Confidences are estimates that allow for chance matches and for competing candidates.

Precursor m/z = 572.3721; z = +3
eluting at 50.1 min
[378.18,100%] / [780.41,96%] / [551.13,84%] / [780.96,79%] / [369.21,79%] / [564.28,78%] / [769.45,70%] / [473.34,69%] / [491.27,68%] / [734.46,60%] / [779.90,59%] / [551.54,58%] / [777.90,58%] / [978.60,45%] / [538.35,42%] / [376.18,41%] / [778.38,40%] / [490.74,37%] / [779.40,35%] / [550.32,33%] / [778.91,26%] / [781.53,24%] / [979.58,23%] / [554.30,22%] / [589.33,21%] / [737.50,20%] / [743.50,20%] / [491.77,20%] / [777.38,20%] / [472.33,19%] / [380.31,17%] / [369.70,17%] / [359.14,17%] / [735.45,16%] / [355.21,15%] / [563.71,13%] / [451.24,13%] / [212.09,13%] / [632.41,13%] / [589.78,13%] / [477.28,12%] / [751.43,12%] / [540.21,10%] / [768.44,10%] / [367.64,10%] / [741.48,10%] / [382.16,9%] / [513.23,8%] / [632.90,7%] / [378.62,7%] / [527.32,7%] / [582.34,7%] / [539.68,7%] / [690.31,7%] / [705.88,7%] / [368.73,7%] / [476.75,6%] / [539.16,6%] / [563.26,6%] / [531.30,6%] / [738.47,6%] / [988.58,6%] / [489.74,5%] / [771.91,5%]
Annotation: b1++ 369.21, b3++ 491.27, y4 734.46, y6 978.60, y2 538.35, y6 M+1 979.58, b5++ 589.33, b1 737.50, y4 M+1 735.45, y1 451.24, b4++ 540.21, y4++ 367.64, b6++ 632.90, y2 M+1 539.16, b1 M+1 738.47, y6++ 489.74
Sequences that fit:
* [+304.2071]-K[+304.2071]PFPVSK[+304.2071]	0.98
Formula: C63[13C]21H138N12[15N]6O18
Precursor error: -1.1 ppm
Share of listed intensity explained: 24%
Cleavages seen: 5 of 6
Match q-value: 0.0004
Source protein: TATA box-binding protein-associated factor RNA polymerase I subunit B (TAF1B, Q53T94)
Location: 174-180
Protein's organism: Homo sapiens
Observed mass: 1714.094 Da

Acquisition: Organism: Homo sapiens. Experimental condition: strain: Ramos; material: cells; extract: streptavidin enrichment of probe-labelled proteins (protein-directed ABPP); method: TMT multiplex, MS3, Orbitrap; multiplexed conditions: DMSO or competitors FWG-1A, FWG-1B, FWG-2A, FWG-2B (50 µM, 3 h) followed by alkyne probes FWG-3A, FWG-3B, FWG-4A, FWG-4B (10 µM, 1 h); fraction: 01. Enzyme: trypsin. Spectra were acquired by CID fragmentation. MS2 resolution: low (0.5 m/z tolerance).